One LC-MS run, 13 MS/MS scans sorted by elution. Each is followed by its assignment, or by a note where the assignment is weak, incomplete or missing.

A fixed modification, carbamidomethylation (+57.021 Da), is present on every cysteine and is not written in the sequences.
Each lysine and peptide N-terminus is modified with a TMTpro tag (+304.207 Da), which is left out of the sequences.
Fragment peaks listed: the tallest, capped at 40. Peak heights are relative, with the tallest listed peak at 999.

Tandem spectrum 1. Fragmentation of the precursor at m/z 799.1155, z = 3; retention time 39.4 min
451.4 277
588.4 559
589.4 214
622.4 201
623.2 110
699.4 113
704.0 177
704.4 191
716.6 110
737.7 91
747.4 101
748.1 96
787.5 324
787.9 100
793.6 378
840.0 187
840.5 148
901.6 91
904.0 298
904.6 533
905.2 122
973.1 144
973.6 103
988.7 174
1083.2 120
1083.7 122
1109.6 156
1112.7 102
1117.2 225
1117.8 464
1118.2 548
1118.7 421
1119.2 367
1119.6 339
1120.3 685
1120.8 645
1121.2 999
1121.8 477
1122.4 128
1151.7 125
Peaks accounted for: 588.4 (y2); 787.5 (y4); 904.0 (b10^2+); 451.4 (y1); 589.4 (y2 M+1); 622.4 (b5^2+); 840.0 (b9^2+); 704.0 (b6^2+); 988.7 (y6); 1151.7 (y7); 699.4 (y3-NH3); 716.6 (y3); 747.4 (b7^2+); 737.7 (b1); 901.6 (y5)
Putative peptide: KSQQYYSNAQHK selected as M+1 0.45; else KSQ[Deamidated]QYYSNAQHK 0.25; else KSQQ[Deamidated]YYSNAQHK 0.20

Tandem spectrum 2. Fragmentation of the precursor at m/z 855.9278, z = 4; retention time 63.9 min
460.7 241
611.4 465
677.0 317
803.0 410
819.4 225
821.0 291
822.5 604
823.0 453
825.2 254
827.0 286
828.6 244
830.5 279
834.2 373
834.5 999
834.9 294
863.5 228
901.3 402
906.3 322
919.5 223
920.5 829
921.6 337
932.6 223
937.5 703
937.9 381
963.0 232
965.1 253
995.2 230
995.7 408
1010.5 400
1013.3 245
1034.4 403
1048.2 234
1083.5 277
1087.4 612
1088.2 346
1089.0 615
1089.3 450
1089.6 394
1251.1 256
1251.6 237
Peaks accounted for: 834.5 (b16^3+); 920.5 (y5); 937.5 (b13^2+); 822.5 (y9^2+); 611.4 (y2); 1034.4 (b15^2+); 1010.5 (b6); 921.6 (y5 M+1); 677.0 (y6^2+); 460.7 (y5^2+); 863.5 (b5)
Putative peptide: GICNNFGNCQCFPGHKPPDCK selected as M+1 0.85

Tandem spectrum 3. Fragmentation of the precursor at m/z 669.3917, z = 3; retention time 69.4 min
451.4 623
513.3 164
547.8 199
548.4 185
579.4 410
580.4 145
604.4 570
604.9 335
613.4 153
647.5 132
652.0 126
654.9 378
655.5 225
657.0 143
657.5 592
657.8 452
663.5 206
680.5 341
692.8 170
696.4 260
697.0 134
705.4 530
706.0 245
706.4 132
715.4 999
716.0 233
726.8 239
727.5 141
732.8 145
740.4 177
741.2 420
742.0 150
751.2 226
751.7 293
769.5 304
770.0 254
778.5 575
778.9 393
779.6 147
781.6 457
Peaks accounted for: 451.4 (y1); 778.5 (b12^2+); 781.6 (y4); 579.4 (y2); 680.5 (y3); 513.3 (b7^2+); 613.4 (b9^2+); 580.4 (y2 M+1)
Putative peptide: N[Deamidated]HNAVLASLTTQK 0.55; else NHN[Deamidated]AVLASLTTQK 0.35
These differ only in where the modification sits.

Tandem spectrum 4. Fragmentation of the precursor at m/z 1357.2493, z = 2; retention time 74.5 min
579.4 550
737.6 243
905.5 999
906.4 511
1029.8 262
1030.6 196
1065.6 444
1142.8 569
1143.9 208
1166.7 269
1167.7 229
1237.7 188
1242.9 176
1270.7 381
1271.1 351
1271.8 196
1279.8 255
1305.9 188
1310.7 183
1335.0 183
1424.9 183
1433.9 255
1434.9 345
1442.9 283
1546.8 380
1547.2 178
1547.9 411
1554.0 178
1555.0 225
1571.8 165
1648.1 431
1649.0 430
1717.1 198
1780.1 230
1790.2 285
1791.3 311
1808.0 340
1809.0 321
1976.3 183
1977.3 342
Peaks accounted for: 905.5 (y5); 1142.8 (b4); 579.4 (y2); 906.4 (y5 M+1); 1065.6 (y6); 1648.1 (b8); 1649.0 (b8 M+1); 1270.7 (b5); 1546.8 (b7); 1808.0 (b9); 1809.0 (b9 M+1); 1791.3 (b9-H2O M+1); 1790.2 (b9-H2O); 1442.9 (y9); 1166.7 (y7); 1029.8 (b3); 1279.8 (y8); 1433.9 (b6); 737.6 (b1); 1780.1 (a9); 1167.7 (y7 M+1); 1143.9 (b4 M+1); 1030.6 (b3 M+1); 1424.9 (y9-H2O); 1976.3 (y13); 1242.9 (a5)
Putative peptide: KYEIQYLTCPNDQK selected as M+1 0.90; else KYEIQ[Deamidated]YLTCPNDQK 0.10
The extra dalton could be deamidation or an isotope peak.

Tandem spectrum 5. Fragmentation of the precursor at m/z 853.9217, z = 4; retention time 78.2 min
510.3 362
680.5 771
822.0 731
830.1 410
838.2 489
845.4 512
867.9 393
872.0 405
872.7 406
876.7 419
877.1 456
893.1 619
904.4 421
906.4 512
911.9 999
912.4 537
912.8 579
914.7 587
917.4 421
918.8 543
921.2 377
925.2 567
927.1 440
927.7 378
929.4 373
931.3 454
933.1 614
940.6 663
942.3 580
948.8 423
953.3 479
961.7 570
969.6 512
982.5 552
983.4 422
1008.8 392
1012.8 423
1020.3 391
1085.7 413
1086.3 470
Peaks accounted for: none made
Putative peptide: no confident match

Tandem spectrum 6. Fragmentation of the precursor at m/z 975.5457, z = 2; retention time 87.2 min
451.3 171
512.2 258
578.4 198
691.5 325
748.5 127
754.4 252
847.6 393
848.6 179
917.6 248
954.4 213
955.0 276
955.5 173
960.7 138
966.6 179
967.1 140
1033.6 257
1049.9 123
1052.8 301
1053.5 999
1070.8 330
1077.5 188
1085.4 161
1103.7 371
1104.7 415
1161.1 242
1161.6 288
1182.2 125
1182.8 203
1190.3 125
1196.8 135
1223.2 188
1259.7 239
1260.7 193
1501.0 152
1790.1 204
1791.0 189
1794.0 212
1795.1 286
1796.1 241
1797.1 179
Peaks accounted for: 847.6 (b6); 1103.7 (y6); 691.5 (b4); 1033.6 (b7); 754.4 (y4); 917.6 (y5); 1259.7 (y8); 578.4 (b3); 1260.7 (y8 M+1); 966.6 (parent-H2O^2+); 848.6 (b6 M+1); 451.3 (y1 or a2); 1196.8 (b8); 748.5 (b5)
Putative peptide: SSVIGVWYSESK 0.99

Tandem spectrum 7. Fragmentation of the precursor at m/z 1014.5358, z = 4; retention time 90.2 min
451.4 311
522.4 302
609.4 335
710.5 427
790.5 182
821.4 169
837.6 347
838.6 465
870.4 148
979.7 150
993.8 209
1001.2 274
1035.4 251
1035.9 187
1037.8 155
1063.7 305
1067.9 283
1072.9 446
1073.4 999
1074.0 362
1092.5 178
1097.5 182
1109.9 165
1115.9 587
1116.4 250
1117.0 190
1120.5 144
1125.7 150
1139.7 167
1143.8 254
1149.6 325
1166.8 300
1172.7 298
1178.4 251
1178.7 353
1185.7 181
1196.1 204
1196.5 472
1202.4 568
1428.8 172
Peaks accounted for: 1115.9 (b24^3+); 838.6 (y5); 710.5 (y4); 609.4 (y3); 1149.6 (b25^3+); 451.4 (y1); 1063.7 (b13^2+); 522.4 (y2); 1166.8 (y8); 1178.4 (b26^3+); 1035.4 (b22^3+); 790.5 (b15^3+); 1428.8 (y10); 821.4 (y5-NH3)
Putative peptide: KGDVVHCWYTGTLQDGTVFDTNIQTSAK selected as M+1 0.80; else KGDVVHCWYTGTLQ[Deamidated]DGTVFDTNIQTSAK 0.10
The extra dalton could be deamidation or an isotope peak.

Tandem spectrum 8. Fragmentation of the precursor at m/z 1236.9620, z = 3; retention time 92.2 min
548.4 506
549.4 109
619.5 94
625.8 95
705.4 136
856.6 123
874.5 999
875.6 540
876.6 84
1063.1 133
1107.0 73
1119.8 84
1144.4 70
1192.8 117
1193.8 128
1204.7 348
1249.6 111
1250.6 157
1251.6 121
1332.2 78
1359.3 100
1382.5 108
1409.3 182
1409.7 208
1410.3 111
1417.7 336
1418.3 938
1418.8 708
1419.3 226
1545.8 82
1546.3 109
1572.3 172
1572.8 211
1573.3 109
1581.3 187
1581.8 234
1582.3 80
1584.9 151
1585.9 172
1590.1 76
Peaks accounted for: 874.5 (y6); 1418.3 (b24^2+); 875.6 (y6 M+1); 548.4 (y2); 1581.3 (b28^2+); 1409.3 (b24-H2O^2+); 1585.9 (b13 M+1); 1572.3 (b28-H2O^2+); 1584.9 (b13); 705.4 (b4); 1063.1 (y17^2+); 549.4 (y2 M+1); 619.5 (y3); 1119.8 (y18^2+); 1545.8 (b27^2+)
Putative peptide: SVTISCSGSSSNIGSN[Deamidated]SVSWYQQLPGTAPK 0.25; else SVTISCSGSSSNIGSNSVSWYQ[Deamidated]QLPGTAPK 0.15; else SVTISCSGSSSNIGSNSVSWYQQ[Deamidated]LPGTAPK 0.10; else SVTISCSGSSSN[Deamidated]IGSNSVSWYQQLPGTAPK 0.05
These differ only in where the modification sits.

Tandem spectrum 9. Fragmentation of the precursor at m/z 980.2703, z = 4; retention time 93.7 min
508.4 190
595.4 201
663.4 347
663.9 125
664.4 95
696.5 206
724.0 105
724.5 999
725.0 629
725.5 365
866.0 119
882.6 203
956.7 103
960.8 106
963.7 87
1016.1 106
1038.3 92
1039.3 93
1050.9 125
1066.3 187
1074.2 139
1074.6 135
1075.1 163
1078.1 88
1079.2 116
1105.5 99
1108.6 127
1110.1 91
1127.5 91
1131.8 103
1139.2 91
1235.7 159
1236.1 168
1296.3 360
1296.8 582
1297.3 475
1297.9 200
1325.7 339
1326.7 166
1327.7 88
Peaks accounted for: 724.5 (b8^2+); 1296.3 (b19^2+); 663.4 (y8^2+); 1325.7 (y8); 696.5 (y4); 882.6 (y5); 595.4 (y3); 508.4 (y2); 1326.7 (y8 M+1); 1079.2 (b15^2+)
Putative peptide: AEIQVGLKPGQGEQLM[Oxidation]ASEPCWWTSGK selected as M+2 0.65; else AEIQVGLKPGQ[Deamidated]GEQLM[Oxidation]ASEPCWWTSGK selected as M+1 0.10; else AEIQ[Deamidated]VGLKPGQGEQLM[Oxidation]ASEPCWWTSGK selected as M+1 0.05; else AEIQVGLKPGQGEQ[Deamidated]LM[Oxidation]ASEPCWWTSGK selected as M+1 0.05
The extra dalton could be deamidation or an isotope peak.

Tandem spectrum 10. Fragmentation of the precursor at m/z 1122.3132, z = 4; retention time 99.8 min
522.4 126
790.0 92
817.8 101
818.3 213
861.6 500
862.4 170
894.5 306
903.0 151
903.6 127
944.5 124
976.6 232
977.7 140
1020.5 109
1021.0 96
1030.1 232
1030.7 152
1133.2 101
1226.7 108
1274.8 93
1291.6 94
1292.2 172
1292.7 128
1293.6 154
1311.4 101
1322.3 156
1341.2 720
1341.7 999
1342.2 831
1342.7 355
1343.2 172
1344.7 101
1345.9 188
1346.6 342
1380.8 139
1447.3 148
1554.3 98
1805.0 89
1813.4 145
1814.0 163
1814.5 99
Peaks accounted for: 1341.2 (b18^2+); 861.6 (y5); 976.6 (y6); 862.4 (y5 M+1); 1293.6 (y9); 903.0 (y14^2+); 977.7 (y6 M+1); 1380.8 (y10); 522.4 (y2); 1020.5 (b13^2+); 1133.2 (b15^2+); 1291.6 (b17^2+); 790.0 (b9^2+); 1805.0 (y14)
Putative peptide: KFCAGGSYVGEDCPQWMVPITISTSEDPNQAK selected as M+1 0.40; else KFCAGGSYVGEDCPQ[Deamidated]WMVPITISTSEDPNQAK 0.40
The extra dalton could be deamidation or an isotope peak.

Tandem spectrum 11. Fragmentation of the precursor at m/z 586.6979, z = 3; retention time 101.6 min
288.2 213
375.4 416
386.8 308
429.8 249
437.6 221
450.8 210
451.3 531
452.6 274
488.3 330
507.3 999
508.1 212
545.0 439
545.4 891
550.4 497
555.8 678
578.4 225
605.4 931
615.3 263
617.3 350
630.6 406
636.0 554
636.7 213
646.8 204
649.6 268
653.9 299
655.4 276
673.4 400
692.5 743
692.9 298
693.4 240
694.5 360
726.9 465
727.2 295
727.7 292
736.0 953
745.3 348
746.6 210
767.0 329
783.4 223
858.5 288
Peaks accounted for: 507.3 (b7^2+); 736.0 (b11^2+); 636.0 (b9^2+); 375.4 (y3); 673.4 (b4); 617.3 (y5); 745.3 (y6); 488.3 (y4); 692.9 (b10^2+); 858.5 (y7); 655.4 (b4-H2O); 429.8 (y7^2+); 288.2 (y2); 450.8 (b6^2+)
Putative peptide: AIAIVQLQELSLR 0.90

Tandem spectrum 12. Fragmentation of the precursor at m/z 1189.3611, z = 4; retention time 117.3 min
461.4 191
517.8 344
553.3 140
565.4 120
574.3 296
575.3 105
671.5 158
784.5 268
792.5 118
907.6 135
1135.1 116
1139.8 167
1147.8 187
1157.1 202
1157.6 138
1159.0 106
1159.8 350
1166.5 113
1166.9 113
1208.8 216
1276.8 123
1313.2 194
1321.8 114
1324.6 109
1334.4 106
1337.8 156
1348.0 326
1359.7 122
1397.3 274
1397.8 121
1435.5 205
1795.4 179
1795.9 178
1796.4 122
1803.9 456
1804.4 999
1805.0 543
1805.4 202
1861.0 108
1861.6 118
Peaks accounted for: 1803.9 (y28^2+); 517.8 (b7^2+); 574.3 (b8^2+); 1397.3 (b34^3+); 784.5 (b5); 1208.8 (y8); 1435.5 (b35^3+); 461.4 (b2); 1147.8 (b8); 1139.8 (b27^3+); 671.5 (b4); 1337.8 (y9); 907.6 (y5); 1359.7 (b33^3+); 565.4 (y2); 792.5 (y4); 1334.4 (y20^2+)
Putative peptide: GVPILHLIPSPFPEVWHTM[Oxidation]DDNEENLDESTIDNLNK selected as M+1 0.65; else GVPILHLIPSPFPEVWHTM[Oxidation]DDNEEN[Deamidated]LDESTIDNLNK 0.10; else GVPILHLIPSPFPEVWHTM[Oxidation]DDN[Deamidated]EENLDESTIDNLNK 0.10

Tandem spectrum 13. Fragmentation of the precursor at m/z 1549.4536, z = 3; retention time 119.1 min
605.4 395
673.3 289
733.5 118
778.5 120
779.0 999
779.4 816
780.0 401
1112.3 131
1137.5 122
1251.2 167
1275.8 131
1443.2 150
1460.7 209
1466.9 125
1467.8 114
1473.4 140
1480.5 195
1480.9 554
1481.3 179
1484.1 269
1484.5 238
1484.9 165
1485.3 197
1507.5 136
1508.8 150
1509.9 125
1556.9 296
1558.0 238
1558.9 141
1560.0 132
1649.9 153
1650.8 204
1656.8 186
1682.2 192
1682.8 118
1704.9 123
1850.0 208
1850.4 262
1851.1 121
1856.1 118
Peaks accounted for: 779.0 (y12^2+); 605.4 (y3); 1556.9 (y12); 1558.0 (y12 M+1); 1656.8 (y28^2+); 1251.2 (y21^2+); 1275.8 (y9); 733.5 (y4)
Putative peptide: SPVSGILFNDEMDDFSSPSITN[Deamidated]QFGVPPSPANFIQPGK 0.30; else SPVSGILFNDEMDDFSSPSITNQ[Deamidated]FGVPPSPANFIQPGK 0.15
These differ only in where the modification sits.

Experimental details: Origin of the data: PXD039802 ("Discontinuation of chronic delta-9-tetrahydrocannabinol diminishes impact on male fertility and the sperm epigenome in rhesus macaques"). Sample from Macaca mulatta. Adult male rhesus macaques consumed daily THC edibles with stepwise dose increases, then stopped THC; each animal served as its own control. Seminal fluid was sampled before THC, at moderate and heavy THC doses, and after discontinuation, and compared by TMT quantitative proteomics. Conditions of this sample: run type: fraction series; material: seminal fluid; mixed conditions: pre-THC, moderate THC, heavy THC and post-discontinuation samples plus pooled reference. Peptides were produced with trypsin as the protease. Mass spectrometer used: Orbitrap Fusion. Fragment tolerance: 0.5 m/z.